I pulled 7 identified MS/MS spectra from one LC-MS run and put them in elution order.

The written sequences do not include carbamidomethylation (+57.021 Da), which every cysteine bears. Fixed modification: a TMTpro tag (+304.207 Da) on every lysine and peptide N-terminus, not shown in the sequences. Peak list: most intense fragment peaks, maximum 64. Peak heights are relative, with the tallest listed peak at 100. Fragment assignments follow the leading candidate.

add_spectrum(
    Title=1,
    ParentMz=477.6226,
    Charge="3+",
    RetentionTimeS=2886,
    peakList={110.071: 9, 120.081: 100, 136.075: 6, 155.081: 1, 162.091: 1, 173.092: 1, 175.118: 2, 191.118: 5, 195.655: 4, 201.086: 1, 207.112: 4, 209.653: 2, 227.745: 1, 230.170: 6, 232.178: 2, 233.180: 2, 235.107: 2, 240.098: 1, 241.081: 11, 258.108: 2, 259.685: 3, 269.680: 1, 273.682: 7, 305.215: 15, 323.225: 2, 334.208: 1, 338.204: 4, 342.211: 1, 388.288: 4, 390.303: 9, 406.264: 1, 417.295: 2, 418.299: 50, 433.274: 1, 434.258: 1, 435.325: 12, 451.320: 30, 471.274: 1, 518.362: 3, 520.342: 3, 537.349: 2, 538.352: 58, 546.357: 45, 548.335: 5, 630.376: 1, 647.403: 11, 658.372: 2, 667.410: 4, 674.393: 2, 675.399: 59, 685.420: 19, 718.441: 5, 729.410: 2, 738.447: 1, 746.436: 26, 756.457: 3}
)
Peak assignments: imm. F (120.081) | b3 (675.399) | y2 (538.352) | b1 (418.299) | b2 (546.357) | y1 (451.320) | b4 (746.436) | y3 (685.420) | tag ion (305.215) | a3 (647.403) | a1 (390.303) | a4 (718.441) | y3-H2O (667.410) | internal-FS-CO (207.112) | a2 (518.362) | y4 (756.457) | y2-H2O (520.342) | b3-NH3 (658.372) | internal-QE (258.108) | internal-FS (235.107) | b4-NH3 (729.410) | internal-EA-CO (173.092) | y2++ (269.680) | internal-EA (201.086) | y3-H2O++ (334.208) | internal-QE-H2O (240.098) | y4-H2O (738.447)
Proposed peptides:
- LQEAFSK - near certain, 99%

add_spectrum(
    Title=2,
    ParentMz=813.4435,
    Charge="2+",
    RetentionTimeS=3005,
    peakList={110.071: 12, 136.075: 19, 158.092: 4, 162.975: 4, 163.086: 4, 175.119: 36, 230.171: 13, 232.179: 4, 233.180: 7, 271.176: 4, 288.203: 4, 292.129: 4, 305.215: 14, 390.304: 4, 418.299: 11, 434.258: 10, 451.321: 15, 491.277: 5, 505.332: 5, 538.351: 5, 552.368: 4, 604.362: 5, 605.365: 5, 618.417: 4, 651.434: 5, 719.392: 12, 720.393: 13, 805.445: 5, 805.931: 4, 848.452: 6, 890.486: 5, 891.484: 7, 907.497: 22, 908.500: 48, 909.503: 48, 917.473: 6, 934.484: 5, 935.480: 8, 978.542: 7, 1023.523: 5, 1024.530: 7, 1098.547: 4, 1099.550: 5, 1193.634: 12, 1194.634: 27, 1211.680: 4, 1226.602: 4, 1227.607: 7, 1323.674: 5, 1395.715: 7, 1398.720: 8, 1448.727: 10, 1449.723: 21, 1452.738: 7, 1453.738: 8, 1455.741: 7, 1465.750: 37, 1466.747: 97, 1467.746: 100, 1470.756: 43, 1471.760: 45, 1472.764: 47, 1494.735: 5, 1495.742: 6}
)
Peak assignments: y1 (175.119) | y7 (907.497) | imm. Y (136.075) | tag ion (305.215) | b4 (719.392) | b1 (434.258) | b3 (604.362) | b6 (934.484) | y7-NH3 (890.486) | b2 (491.277) | y2-NH3 (271.176) | y1-NH3 (158.092) | y2 (288.203)
Proposed peptides:
- EGIDQSYQLLR - very likely, 90%

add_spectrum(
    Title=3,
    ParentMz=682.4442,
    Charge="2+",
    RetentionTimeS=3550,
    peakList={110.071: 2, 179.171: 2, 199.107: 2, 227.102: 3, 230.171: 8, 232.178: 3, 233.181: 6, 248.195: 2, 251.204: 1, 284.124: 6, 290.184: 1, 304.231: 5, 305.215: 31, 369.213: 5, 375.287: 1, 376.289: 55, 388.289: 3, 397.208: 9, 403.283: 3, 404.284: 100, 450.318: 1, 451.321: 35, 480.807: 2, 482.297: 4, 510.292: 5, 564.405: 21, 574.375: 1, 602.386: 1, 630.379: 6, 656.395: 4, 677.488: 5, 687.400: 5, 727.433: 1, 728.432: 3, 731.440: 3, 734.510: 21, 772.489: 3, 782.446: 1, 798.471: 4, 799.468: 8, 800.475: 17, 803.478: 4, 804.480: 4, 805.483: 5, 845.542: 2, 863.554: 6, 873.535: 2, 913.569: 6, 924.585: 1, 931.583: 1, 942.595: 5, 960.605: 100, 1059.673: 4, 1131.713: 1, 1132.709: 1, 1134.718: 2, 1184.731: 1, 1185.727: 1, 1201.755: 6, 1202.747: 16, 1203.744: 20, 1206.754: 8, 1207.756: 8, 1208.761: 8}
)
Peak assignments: b1 (404.284) | y6 (960.605) | a1 (376.289) | y1 (451.321) | tag ion (305.215) | y2 (564.405) | y4 (734.510) | internal-PEGL (397.208) | b3 (630.379) | internal-PEG (284.124) | b6 (913.569) | y5 (863.554) | y3 (677.488) | internal-PEGLL (510.292) | b4 (687.400) | y6-H2O (942.595) | internal-PE (227.102) | internal-PE-CO (199.107) | y6++ (480.807) | y5-H2O (845.542) | a3 (602.386)
Proposed peptides:
- VPEGLLK - near certain, 98%

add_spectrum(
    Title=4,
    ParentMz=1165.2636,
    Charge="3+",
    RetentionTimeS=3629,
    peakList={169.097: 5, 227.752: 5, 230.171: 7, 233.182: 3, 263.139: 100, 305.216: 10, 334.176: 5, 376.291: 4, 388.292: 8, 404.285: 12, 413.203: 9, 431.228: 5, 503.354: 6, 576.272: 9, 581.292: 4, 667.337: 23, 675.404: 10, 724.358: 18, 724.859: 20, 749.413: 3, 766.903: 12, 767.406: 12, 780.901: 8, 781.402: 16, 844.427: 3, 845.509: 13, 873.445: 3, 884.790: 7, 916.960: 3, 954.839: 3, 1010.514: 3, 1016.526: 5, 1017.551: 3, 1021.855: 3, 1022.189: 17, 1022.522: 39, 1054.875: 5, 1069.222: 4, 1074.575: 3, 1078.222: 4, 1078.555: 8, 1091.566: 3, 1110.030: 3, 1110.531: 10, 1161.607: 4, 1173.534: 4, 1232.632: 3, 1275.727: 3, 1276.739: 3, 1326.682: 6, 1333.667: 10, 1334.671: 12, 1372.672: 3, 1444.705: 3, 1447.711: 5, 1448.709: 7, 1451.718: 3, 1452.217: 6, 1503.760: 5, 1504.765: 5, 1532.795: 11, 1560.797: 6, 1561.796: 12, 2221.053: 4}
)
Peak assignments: y2 (263.139) | b10++ (667.337) | b11++ iso1 (724.859) | b11++ (724.358) | b1 (404.285) | b10 iso1 (1334.671) | a12 (1532.795) | b10 (1333.667) | tag ion (305.216) | b4 (675.404) | internal-PLSD (413.203) | b12++ (780.901) | b11 iso1 (1448.709) | b12 (1560.797) | b2 (503.354) | y4 (431.228) | b11 (1447.711) | y3 (334.176) | a1 (376.291) | internal-PLSDPA (581.292) | b20++ (1110.030) | y9 iso1 (1276.739) | y9 (1275.727)
Proposed peptides:
- VVGDRENGSDNLPSSAGSGDKPLSDPAPF - very likely, 90%

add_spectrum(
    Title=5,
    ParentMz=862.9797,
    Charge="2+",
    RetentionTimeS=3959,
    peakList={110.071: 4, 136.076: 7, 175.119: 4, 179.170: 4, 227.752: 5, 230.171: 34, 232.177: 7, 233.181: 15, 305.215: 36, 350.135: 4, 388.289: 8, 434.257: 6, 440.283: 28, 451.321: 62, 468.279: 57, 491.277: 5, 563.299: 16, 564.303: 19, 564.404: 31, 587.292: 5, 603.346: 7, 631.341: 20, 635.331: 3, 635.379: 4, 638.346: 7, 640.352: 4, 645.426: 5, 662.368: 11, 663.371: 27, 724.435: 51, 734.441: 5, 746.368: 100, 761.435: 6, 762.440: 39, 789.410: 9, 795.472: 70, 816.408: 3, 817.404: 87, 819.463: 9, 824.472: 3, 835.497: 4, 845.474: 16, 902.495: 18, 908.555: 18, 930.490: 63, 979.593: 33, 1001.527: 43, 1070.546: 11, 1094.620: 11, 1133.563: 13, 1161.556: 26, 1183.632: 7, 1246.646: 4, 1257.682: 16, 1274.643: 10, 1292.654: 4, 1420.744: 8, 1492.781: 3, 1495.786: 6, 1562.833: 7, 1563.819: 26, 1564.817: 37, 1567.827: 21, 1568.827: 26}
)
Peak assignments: b3 (746.368) | b4 (817.404) | y4 (795.472) | b5 (930.490) | y1 (451.321) | b1 (468.279) | y3 (724.435) | b6 (1001.527) | tag ion (305.215) | y6 (979.593) | y2 (564.404) | a1 (440.283) | b7 (1161.556) | b2 (631.341) | y5 (908.555) | a5 (902.495) | y8 (1257.682) | a7 (1133.563) | y7 (1094.620) | b8 (1274.643) | a4 (789.410) | a2 (603.346) | imm. Y (136.076) | internal-YDA (350.135) | a8 (1246.646)
Proposed peptides:
- YYDAIACLK - near certain, 99%

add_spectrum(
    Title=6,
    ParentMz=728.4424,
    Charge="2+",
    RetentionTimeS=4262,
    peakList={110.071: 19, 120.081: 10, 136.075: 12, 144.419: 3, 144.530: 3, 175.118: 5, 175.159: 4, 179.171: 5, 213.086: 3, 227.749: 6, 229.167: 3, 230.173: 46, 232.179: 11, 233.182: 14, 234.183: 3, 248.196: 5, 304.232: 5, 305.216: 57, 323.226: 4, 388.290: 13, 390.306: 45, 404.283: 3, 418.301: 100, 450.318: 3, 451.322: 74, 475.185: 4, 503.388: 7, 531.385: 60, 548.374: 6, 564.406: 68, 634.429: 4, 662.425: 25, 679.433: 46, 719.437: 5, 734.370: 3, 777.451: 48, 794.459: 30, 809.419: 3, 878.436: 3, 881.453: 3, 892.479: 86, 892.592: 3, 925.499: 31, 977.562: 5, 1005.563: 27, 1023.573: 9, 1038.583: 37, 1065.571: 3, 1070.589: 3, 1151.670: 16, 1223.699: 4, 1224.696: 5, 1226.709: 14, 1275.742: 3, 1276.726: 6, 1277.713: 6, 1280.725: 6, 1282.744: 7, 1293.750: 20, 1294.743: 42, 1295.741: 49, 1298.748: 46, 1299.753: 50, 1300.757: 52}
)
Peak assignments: b1 (418.301) | b5 (892.479) | y1 (451.322) | y2 (564.406) | b2 (531.385) | tag ion (305.216) | b4 (777.451) | y3 (679.433) | a1 (390.306) | y6 (1038.583) | y5 (925.499) | y4 (794.459) | b6 (1005.563) | b3 (662.425) | a2 (503.388) | a6 (977.562) | prec-H2O++ (719.437) | a3 (634.429) | internal-LMDD (475.185)
Proposed peptides:
- LLMDDLK - near certain, 99%

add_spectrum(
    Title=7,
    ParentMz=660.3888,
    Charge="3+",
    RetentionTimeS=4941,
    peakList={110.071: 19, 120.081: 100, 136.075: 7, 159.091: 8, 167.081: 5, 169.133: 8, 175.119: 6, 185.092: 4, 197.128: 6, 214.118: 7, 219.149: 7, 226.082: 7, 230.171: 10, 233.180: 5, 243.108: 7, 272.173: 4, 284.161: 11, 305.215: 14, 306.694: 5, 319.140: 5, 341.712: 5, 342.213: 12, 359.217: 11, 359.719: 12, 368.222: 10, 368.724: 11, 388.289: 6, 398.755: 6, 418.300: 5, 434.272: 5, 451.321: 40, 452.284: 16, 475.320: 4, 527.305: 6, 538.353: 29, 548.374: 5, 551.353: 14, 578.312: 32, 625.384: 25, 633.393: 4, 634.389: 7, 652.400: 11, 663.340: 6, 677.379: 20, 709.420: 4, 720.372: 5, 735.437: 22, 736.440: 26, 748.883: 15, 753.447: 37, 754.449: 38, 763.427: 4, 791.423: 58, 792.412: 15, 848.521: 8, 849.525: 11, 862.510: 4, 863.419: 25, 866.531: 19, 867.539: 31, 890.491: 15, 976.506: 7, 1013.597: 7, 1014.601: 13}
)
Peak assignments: imm. F (120.081) | y1 (451.321) | b4 (753.447) | y2 (538.353) | y3 (625.384) | b4-H2O (735.437) | b5 (866.531) | b1 (452.284) | b2 (551.353) | tag ion (305.215) | b3 (652.400) | y4-H2O++ (368.222) | b5-H2O (848.521) | b3-H2O (634.389) | b6 (1013.597)
Proposed peptides:
- FVTTLFVNQSSK - near certain, 98%

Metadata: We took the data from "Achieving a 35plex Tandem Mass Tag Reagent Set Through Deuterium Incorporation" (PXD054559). The analysed material came from Homo sapiens. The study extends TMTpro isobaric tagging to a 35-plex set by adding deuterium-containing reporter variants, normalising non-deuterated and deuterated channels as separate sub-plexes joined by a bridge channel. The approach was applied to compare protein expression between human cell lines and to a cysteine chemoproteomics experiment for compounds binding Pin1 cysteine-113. The protein sample was treated with trypsin for digestion. Fragmentation used: HCD.